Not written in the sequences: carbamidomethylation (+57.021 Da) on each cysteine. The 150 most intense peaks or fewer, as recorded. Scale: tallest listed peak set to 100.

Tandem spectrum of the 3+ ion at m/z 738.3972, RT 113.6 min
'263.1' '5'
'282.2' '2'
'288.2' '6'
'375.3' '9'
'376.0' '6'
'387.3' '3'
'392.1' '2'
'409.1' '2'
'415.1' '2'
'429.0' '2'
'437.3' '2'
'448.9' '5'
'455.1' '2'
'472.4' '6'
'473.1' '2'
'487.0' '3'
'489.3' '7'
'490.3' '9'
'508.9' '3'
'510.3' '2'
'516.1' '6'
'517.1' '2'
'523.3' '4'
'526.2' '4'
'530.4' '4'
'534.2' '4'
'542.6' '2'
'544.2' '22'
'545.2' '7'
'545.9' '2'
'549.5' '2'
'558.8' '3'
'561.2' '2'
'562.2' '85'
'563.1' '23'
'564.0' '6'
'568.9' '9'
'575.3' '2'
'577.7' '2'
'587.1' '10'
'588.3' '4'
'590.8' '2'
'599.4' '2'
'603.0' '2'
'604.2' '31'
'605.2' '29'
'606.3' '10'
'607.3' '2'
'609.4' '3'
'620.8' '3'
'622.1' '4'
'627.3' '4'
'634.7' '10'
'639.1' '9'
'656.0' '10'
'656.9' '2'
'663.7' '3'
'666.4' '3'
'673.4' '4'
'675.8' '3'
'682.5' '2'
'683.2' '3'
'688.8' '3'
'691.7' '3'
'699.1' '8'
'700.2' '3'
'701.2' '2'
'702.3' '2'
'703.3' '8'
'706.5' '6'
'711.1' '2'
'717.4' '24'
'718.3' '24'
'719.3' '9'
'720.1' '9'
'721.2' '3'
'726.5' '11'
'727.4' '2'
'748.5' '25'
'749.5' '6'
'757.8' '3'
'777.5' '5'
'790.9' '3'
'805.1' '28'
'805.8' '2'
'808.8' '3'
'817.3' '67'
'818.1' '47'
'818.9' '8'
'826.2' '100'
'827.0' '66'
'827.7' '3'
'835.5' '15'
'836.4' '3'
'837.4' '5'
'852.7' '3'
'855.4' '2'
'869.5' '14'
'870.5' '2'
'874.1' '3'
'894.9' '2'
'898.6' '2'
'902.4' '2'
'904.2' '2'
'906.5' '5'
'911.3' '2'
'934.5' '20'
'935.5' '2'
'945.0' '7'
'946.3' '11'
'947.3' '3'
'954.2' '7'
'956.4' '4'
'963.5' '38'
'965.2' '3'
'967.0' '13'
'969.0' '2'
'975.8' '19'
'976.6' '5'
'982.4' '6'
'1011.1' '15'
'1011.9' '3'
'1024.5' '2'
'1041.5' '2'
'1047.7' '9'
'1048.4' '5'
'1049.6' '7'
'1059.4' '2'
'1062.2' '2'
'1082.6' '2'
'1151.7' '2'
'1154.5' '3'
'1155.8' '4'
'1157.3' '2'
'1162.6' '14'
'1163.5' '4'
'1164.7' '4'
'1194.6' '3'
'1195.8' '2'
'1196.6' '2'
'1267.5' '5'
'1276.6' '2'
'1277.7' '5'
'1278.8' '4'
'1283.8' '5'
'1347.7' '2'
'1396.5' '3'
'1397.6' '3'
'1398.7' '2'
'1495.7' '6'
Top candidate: FDEGLPPILTALEVLDN[+0.9840]SIR
P(correct): 90%
Molecular formula: C100H161N23O33
Intensity explained: 50%
Backbone bonds with an ion: 13 of 19
Observed mass: 2212.170 Da
Labelled peaks: 263.1 (b2); 288.2 (y2); 375.3 (y3); 392.1 (b3); 490.3 (y4); 544.2 (b5-H2O); 545.2 (b5-H2O+i); 562.2 (b5); 563.1 (b5+i); 568.9 (b11-H2O²⁺); 587.1 (y5-H2O); 605.2 (y5); 606.3 (y5+i); 634.7 (b12²⁺); 718.3 (y6); 719.3 (y6+i); 748.5 (b14²⁺); 805.1 (b15²⁺); 817.3 (y7); 826.2 (y15²⁺); 869.5 (b8); 870.5 (b8+i); 946.3 (y8); 947.3 (y8+i); 963.5 (b18²⁺); 967.0 (y18-H2O²⁺); 975.8 (y18²⁺); 982.4 (b9); 1011.1 (b19-H2O²⁺); 1041.5 (y9-H2O); 1059.4 (y9); 1154.5 (b11); 1495.7 (b14)

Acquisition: Proteins were digested with trypsin. Ions fragmented via CID. The fragment scans are low resolution (about ±0.5 m/z).